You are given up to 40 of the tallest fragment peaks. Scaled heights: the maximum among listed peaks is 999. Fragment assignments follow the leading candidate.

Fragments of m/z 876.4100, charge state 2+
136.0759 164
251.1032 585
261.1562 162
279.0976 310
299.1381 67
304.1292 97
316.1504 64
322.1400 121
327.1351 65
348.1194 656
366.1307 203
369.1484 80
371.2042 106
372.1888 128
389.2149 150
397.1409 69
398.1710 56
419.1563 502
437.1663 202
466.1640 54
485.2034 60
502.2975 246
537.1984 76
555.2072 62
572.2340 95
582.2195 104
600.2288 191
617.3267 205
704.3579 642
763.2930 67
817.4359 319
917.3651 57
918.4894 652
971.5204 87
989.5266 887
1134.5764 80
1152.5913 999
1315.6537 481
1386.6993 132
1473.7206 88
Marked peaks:
m/z 261.1562: y2 +NK
m/z 389.2149: y3 +Q
m/z 502.2975: y4 +L
m/z 617.3267: y5 +D
m/z 704.3579: y6 +S
m/z 817.4359: y7 +I
m/z 918.4894: y8 +T
m/z 989.5266: y9 +A
m/z 1152.5913: y10 +Y
m/z 1315.6537: y11 +Y
m/z 1386.6993: y12 +A
m/z 1473.7206: y13 +S
m/z 279.0976: b2 +DY
m/z 366.1307: b3 +S
m/z 437.1663: b4 +A
m/z 600.2288: b5 +Y
m/z 763.2930: b6 +Y
m/z 371.2042: y3-H2O
m/z 372.1888: y3-NH3
m/z 971.5204: y9-H2O
m/z 1134.5764: y10-H2O
m/z 348.1194: b3-H2O
m/z 419.1563: b4-H2O
m/z 582.2195: b5-H2O
m/z 917.3651: b8-H2O
m/z 251.1032: a2
m/z 572.2340: a5
m/z 299.1381: int YY-CO
m/z 304.1292: int YSA-H2O
m/z 316.1504: int ISD
m/z 322.1400: int YSA
m/z 327.1351: int YY
m/z 398.1710: int AYY
m/z 485.2034: int YSAY
m/z 136.0759: imm(Y)
Hits:
* DYSAYYATISDLQNK: 0.99
Modifications: none; Molecular formula: C78H114N18O28; Theoretical neutral mass: 1750.8050 Da; Error: +0.3 ppm; Explained intensity: 96%; Bond coverage: 12 of 14; Observed mass: 1750.805 Da; Residues whose order the peaks leave open: D1-Y2, N14-K15

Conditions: The origin of the sample is Cyprinus carpio. Experimental condition: material: skin mucus; treatment: Ichthyophthirius multifiliis exposure by cohabitation; time: 1 day post-exposure; group: exposed 1 day. Protein digestion was performed with trypsin. Data were collected on TripleTOF 5600.